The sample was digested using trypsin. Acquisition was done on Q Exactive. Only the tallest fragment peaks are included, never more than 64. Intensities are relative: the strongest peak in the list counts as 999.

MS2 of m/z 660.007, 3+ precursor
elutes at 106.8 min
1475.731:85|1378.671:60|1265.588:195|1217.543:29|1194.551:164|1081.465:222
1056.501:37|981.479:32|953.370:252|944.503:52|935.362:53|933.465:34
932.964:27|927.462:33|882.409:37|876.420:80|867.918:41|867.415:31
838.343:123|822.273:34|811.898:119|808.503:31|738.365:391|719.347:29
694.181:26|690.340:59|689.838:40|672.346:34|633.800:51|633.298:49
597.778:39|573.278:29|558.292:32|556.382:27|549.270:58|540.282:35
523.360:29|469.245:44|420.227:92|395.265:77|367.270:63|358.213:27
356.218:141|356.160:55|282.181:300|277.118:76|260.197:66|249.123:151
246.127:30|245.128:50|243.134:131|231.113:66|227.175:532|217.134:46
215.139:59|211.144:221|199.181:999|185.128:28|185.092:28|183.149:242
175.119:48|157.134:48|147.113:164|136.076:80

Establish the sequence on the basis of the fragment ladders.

The precursor, m/z 660.007 with charge state 3+, has neutral mass 1976.999 Da.

In the y series, reading runs from the C-terminus and begins at water plus a proton (19.018):
y1 147.113: +128.095 = K
y2 260.197: +113.084 = L/I
y3 420.227: +160.030 = C(+57.02)
y4 549.270: +129.043 = E
y6 838.343: +289.073 = possibly C(+57.02) + E
y7 953.370: +115.027 = D
y8 1081.465: +128.095 = K
y9 1194.551: +113.086 = L/I
y10 1265.588: +71.037 = A
y11 1378.671: +113.083 = L/I
y12 1475.731: +97.060 = P
Mass difference, last y ion to MH+: 502.28 = an unread stretch

b series from the N-terminal end, starting value H+ (1.007):
b2 227.175: +226.168 = perhaps L/I + L/I
b3 356.218: +129.043 = E

Across the two ladders, b 356.218 to the complement of y 1475.731: 147.06 = F

Sequence with mass gaps: (226.168 Da)EFPLALKD(289.073 Da)EC(+57.02)LK. I and L are not distinguished.

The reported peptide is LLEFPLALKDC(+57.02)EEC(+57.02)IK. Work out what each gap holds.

Gap 226.168 -> LL (226.168)
Gap 289.073 -> C(+57.02)E (289.073)
Peptide mass: 1976.995 Da (calculated).

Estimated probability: 0.99
Matched peaks:
147.113  y1
260.197  y2
420.227  y3
549.270  y4
838.343  y6
953.370  y7
1081.465  y8
1194.551  y9
597.778  y9(2+)
1265.588  y10
633.298  y10(2+)
1378.671  y11
689.838  y11(2+)
1475.731  y12
738.365  y12(2+)
811.898  y13(2+)
876.420  y14(2+)
932.964  y15(2+)
227.175  b2
356.218  b3
935.362  y7-H2O
867.415  y14-H2O(2+)
199.181  a2
157.134  int(LA-CO)
183.149  int(PL-CO)
185.128  int(LA)
211.144  int(PL)
215.139  int(LE-CO)
217.134  int(FP-CO)
243.134  int(LE)
245.128  int(FP)
249.123  int(EF-CO)
277.118  int(EF)
282.181  int(PLA)
358.213  int(FPL)
395.265  int(PLAL)
523.360  int(PLALK)
633.800  y10(2+)+i
690.340  y11(2+)+i
867.918  y14-H2O(2+)+i
933.465  y15(2+)+i